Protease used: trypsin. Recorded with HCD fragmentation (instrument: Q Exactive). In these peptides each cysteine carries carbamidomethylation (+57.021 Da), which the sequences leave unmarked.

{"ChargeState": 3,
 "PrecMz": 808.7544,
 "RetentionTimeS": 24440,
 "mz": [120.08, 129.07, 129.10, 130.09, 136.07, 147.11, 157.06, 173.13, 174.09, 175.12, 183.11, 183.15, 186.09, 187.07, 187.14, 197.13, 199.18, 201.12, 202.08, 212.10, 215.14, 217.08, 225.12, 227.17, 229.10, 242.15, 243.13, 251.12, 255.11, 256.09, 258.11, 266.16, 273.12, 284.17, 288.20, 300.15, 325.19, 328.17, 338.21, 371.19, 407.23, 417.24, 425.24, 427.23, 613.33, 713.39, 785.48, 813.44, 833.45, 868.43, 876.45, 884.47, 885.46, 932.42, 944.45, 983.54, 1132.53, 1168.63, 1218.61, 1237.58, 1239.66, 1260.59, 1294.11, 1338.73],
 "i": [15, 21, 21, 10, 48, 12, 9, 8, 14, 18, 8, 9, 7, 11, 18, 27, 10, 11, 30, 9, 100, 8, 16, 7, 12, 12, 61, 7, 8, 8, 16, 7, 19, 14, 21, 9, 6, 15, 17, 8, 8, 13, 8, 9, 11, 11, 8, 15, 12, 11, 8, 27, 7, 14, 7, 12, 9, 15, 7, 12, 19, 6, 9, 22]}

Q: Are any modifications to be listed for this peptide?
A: Negative.

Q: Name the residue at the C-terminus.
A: Lysine (K).

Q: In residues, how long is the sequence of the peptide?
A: Number of residues: 23.

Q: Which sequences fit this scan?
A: EILSDSNPMVVANAVASLSEIHK
How sure: 99%

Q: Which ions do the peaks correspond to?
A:
y1-18 129.10
y1-17 130.09
y1 147.11
a2 215.14
b2-18 225.12
int(AVA) 242.15
b2 243.13
y2-18 266.16
y2 284.17
int(PMV) 328.17
b3-18 338.21
y7^2 407.23
b4-18 425.24
int(PMVV) 427.23
y5 613.33
y7 813.44
y16^2 833.45
y8 884.47
y9 983.54
y11 1168.63
y12 1239.66
y13 1338.73

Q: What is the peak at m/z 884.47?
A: The m/z 884.47 peak is y8, meaning the last 8 residues (ASLSEIHK), charge 1+.

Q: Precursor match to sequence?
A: theoretical_mz=808.7528; error=+2.0 ppm.

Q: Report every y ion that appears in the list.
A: y1, y2, y5, y7, y8, y9, y11, y12, y13 and y16.

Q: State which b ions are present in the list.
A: b2.